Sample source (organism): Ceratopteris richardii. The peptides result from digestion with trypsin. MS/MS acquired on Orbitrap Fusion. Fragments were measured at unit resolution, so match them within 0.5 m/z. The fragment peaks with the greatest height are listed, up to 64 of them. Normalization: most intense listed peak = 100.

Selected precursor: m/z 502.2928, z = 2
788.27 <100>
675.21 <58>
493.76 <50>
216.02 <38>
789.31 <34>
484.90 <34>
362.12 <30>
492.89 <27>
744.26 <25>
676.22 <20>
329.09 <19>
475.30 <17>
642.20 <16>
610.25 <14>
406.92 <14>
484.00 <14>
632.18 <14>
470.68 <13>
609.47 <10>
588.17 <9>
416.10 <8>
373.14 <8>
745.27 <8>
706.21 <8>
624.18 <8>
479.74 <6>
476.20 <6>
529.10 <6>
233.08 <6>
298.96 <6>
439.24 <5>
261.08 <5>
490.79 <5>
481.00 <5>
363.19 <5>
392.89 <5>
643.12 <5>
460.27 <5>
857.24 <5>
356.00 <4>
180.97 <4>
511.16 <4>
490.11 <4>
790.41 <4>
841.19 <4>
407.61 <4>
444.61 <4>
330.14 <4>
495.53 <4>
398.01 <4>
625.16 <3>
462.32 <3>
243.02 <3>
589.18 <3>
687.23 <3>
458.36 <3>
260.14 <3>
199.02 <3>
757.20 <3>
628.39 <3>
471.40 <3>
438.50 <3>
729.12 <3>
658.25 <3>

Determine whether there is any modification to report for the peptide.
The answer is no.

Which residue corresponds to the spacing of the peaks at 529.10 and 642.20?
A residue mass of 113.08, that of leucine or isoleucine (L/I), matches the observed gap of 113.10.

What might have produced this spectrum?
SQLSLISQK
Probability correct: 0.99

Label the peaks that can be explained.
788.27 y7; 675.21 y6; 216.02 b2; 789.31 y7 13C; 362.12 y3; 676.22 y6 13C; 329.09 b3; 475.30 y4; 642.20 b6; 588.17 y5; 416.10 b4; 624.18 b6-H2O; 476.20 y4 13C; 529.10 b5; 363.19 y3 13C; 643.12 b6 13C; 857.24 b8; 511.16 b5-H2O; 398.01 b4-H2O; 589.18 y5 13C; 199.02 b2-NH3; 658.25 y6-NH3

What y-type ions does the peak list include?
y3, y4, y5, y6 and y7.

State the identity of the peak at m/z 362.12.
Identity of m/z 362.12: y3 - the last 3 residues (SQK), charge 1+.

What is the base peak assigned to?
m/z 788.27 is identified as y7, representing the last 7 residues (LSLISQK), charge 1+.